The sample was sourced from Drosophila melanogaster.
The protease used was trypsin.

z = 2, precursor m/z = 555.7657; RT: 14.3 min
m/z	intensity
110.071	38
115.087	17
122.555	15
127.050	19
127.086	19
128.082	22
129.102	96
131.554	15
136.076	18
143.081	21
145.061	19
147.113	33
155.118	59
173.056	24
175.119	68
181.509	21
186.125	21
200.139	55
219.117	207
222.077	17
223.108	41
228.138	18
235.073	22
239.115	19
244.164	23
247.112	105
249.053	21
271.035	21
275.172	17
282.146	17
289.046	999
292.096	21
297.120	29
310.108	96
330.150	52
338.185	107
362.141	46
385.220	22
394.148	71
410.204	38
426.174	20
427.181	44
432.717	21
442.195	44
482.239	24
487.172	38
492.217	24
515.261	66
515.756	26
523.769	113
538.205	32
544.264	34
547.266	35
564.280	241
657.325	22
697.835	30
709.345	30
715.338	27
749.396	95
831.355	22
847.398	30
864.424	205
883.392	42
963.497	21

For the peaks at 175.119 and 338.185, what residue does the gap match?
Gap of 163.066 observed, consistent with residue mass 163.063 for tyrosine (Y).

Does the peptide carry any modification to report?
Yes. To report: oxidation on M1.

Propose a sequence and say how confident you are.
M[Oxidation]VDGKPEYR
Reliability: near certain, 99%

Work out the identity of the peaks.
y4 at 564.280, a2 at 219.117, y7 at 864.424, p-CH4SO 2+ at 523.769, y2 at 338.185, b2 at 247.112, y6 at 749.396, y1 at 175.119, b3 at 362.141, y7-NH3 at 847.398, y7 2+ at 432.717, y8 at 963.497, imm(Y) at 136.076